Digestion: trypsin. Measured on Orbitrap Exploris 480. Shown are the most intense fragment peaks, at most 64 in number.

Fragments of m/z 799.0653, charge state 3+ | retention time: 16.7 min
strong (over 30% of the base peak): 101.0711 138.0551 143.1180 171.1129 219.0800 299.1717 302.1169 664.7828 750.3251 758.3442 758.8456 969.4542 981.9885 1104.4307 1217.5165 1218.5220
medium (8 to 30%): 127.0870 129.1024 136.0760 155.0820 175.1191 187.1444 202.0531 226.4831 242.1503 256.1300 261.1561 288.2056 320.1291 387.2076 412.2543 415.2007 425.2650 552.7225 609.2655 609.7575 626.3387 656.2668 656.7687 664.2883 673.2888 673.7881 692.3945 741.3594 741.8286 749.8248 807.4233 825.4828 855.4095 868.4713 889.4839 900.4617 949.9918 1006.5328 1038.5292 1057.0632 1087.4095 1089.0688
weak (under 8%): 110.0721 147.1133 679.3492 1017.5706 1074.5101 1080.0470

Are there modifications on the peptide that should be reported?
Yes, report oxidation on M2 and oxidation on M16.

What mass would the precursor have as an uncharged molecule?
2394.174 Da, from (m/z − 1.00728) × 3.

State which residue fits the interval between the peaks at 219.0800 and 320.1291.
The residue matching the gap of 101.0491 is threonine (T), residue mass 101.0477.

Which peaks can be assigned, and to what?
147.11 → y1+
261.16 → y2+
679.35 → y6+
889.48 → y8+
1017.57 → y9+
692.39 → y12++
807.42 → y14++
900.46 → y15++
981.99 → y16++
1038.53 → y17++
1089.07 → y18++
219.08 → b2+
320.13 → b3+
129.10 → y1-H2O+
825.48 → y8-CH4SO+
949.99 → y16-CH4SO++
1006.53 → y17-CH4SO++
1057.06 → y18-CH4SO++
1080.05 → y18-H2O++
155.08 → b2-CH4SO+
256.13 → b3-CH4SO+
302.12 → b3-H2O+
415.20 → b4-H2O+
299.17 → int ALN
110.07 → Imm-H
136.08 → Imm-Y

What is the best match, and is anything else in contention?
AM[Oxidation]TIYWDDHTKKPLSM[Oxidation]ALNK
Conf.: 99%

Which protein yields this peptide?
Cell division control protein 53 (CDC53, Q12018), residues 266 to 285.

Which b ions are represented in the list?
b2 and b3.